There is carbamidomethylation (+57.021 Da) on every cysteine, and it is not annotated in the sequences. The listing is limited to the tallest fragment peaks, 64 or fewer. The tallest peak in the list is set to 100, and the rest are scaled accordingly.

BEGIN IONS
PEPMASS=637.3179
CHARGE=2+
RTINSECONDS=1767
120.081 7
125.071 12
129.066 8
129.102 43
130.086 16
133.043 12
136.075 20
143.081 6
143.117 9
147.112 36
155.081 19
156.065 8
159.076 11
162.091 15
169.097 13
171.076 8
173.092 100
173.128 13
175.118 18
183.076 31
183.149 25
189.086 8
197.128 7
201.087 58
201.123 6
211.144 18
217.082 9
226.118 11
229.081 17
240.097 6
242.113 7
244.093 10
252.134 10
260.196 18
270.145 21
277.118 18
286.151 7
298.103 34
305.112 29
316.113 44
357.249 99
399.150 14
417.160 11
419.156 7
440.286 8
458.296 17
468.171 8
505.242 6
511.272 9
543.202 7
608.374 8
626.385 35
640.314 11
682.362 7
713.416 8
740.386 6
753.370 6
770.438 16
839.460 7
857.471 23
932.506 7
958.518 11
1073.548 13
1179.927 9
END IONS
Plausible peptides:
#1 [+26.0157]-SSDTSGSPATPLK: 0.85
Mods: an acetaldehyde adduct on the N-terminus | Explained intensity: 69% | Cleavages seen: 10 of 12
Peak assignments: {"147.112": "y1", "260.196": "y2", "357.249": "y3", "458.296": "y4", "626.385": "y6", "713.416": "y7", "770.438": "y8", "857.471": "y9", "958.518": "y10", "1073.548": "y11", "201.087": "b2", "316.113": "b3", "417.160": "b4", "129.102": "y1-H2O", "130.086": "y1-NH3", "440.286": "y4-H2O", "608.374": "y6-H2O", "839.460": "y9-H2O", "183.076": "b2-H2O", "298.103": "b3-H2O", "399.150": "b4-H2O", "543.202": "b6-H2O", "173.092": "a2", "169.097": "internal PA", "171.076": "internal TS-H2O", "183.149": "internal PL-CO", "189.086": "internal TS", "211.144": "internal PL", "217.082": "internal DT", "242.113": "internal GSP", "252.134": "internal PAT-H2O", "270.145": "internal PAT"}

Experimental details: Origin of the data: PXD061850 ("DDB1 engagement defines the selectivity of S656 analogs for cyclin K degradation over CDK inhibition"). Origin (species): Homo sapiens. Conditions of this sample: strain: OCI-AML5; material: cells. Proteins were cut into peptides with trypsin. These are HCD spectra acquired on Q Exactive HF.